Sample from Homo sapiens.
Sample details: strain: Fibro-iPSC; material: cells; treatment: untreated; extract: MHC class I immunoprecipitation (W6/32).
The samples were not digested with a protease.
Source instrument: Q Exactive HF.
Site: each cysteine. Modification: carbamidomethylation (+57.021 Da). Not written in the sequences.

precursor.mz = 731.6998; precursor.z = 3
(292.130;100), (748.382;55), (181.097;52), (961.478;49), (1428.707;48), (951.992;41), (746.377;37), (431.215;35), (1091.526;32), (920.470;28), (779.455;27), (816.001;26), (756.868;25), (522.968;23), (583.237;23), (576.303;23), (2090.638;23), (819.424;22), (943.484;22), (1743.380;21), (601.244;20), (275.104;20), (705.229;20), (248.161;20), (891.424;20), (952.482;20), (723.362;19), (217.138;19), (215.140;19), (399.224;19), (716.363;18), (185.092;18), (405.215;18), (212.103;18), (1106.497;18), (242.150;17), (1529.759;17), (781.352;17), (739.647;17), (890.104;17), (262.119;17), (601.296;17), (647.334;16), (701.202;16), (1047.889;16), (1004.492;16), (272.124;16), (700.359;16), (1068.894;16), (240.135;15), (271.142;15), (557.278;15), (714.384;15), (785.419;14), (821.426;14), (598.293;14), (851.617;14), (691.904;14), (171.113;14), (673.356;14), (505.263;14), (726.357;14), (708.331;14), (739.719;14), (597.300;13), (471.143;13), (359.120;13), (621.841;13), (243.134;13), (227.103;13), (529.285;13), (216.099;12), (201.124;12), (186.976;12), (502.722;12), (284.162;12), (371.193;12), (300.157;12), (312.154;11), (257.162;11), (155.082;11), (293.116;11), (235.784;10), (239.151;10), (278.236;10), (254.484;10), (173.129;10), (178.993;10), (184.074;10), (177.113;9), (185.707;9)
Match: YQIMKPEAPSQTATAAEQKT (99%)
PTMs: none
Precursor error: -0.3 ppm
Matched intensity: 27%
Source protein: Poly [ADP-ribose] polymerase tankyrase-1 (TNKS, O95271)
Position in protein: 1308-1327
Taxon: Homo sapiens
Precursor neutral mass: 2192.078 Da
Stretches of unproven order: Y1-Q2, M4-K5, P6-A8, P9-Q11, E17-Q18, K19-T20
Ions assigned: 292.13 b2 | 748.38 y7 | 961.48 b8 | 920.47 y9 | 756.87 y15-NH3^2 | 576.30 y5 | 819.42 y8 | 943.48 b8-H2O | 275.10 b2-NH3 | 248.16 y2 | 723.36 b13^2 | 405.22 b3 | 1529.76 y15 | 647.33 y6 | 272.12 internal-AAE | 505.26 y4 | 708.33 y14-NH3^2